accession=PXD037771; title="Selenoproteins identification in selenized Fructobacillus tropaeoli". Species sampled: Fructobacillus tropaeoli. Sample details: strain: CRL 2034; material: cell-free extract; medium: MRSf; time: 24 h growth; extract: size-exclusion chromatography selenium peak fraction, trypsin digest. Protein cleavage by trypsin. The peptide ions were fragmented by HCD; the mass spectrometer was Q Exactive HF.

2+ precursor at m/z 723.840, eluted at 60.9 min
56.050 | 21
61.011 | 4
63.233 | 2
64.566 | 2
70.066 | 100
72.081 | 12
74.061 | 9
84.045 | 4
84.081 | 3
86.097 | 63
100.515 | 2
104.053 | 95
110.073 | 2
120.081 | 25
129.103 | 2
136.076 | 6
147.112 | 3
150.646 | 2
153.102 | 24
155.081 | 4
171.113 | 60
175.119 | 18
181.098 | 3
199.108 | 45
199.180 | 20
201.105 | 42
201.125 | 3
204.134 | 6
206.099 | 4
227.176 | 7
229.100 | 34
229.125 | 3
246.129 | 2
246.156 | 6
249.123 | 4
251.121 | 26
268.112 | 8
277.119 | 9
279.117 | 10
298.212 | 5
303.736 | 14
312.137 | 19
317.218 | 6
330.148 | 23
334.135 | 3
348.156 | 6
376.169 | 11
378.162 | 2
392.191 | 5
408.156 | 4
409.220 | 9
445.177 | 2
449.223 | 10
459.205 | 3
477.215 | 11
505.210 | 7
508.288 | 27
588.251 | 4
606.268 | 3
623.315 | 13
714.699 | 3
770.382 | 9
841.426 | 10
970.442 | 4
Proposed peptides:
1. TPMFEAFDVYAR - 99%
Monoisotopic mass: 1445.6649 Da
Intensity explained: 75%
Cleavages seen: 10 of 11
Observed mass: 1445.665 Da
Order not shown by the fragments: T1-P2
What each peak is: 70.066 -> imm. P, 104.053 -> imm. M, 171.113 -> a2, 199.108 -> b2, 201.105 -> PM-CO internal, 229.100 -> PM internal, 508.288 -> y4, 251.121 -> MF-CO internal, 120.081 -> imm. F, 330.148 -> b3, 312.137 -> b3-H2O, 175.119 -> y1, 623.315 -> y5, 72.081 -> imm. V, 376.169 -> PMF internal, 477.215 -> b4, 841.426 -> y7, 449.223 -> a4, 279.117 -> MF internal, 770.382 -> y6, 74.061 -> a1, 277.119 -> FE internal, 409.220 -> y3, 505.210 -> PMFE internal, 136.076 -> imm. Y, 348.156 -> FEA internal, 246.156 -> y2, 392.191 -> y3-NH3, 408.156 -> MFE internal, 249.123 -> FE-CO internal, 588.251 -> b5-H2O, 84.045 -> imm. E-H2O, 459.205 -> b4-H2O, 181.098 -> b2-H2O